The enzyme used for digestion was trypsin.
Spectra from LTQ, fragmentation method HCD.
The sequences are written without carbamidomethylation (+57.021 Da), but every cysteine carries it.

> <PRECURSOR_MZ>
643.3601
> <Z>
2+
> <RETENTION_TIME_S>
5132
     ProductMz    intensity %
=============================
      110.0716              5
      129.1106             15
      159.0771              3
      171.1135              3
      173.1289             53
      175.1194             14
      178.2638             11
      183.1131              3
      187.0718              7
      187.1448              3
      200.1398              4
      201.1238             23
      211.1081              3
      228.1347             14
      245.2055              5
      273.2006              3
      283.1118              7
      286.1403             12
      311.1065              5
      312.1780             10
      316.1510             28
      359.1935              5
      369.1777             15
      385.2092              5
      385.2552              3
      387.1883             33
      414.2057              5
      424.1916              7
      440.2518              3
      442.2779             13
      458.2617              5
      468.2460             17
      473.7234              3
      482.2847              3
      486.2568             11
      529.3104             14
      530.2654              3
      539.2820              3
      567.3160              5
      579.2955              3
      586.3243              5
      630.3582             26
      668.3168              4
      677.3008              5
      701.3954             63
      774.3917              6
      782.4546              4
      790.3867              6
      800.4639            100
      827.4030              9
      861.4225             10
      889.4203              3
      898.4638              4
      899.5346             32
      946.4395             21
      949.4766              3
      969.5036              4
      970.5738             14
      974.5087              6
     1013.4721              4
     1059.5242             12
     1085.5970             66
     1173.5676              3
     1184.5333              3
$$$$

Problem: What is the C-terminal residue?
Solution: Arginine [R].

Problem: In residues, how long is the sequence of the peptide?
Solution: 13 amino acid residues.

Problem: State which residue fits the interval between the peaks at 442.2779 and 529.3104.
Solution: A residue mass of 87.0320, that of serine (S), matches the observed gap of 87.0325.

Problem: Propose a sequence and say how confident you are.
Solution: TVDAVVATSGPIR
Confidence: 99%

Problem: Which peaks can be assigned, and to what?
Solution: 159.0771 int(DA-CO), 171.1135 int(AV), 173.1289 a2, 175.1194 y1, 183.1131 b2-H2O, 187.0718 int(DA), 201.1238 b2, 286.1403 int(VDA), 316.1510 b3, 359.1935 a4, 369.1777 b4-H2O, 385.2092 int(VDAV), 385.2552 y3, 387.1883 b4, 442.2779 y4, 458.2617 a5, 468.2460 b5-H2O, 486.2568 b5, 529.3104 y5, 567.3160 b6-H2O, 630.3582 y6, 701.3954 y7, 782.4546 y8-H2O, 800.4639 y8, 899.5346 y9, 970.5738 y10, 1085.5970 y11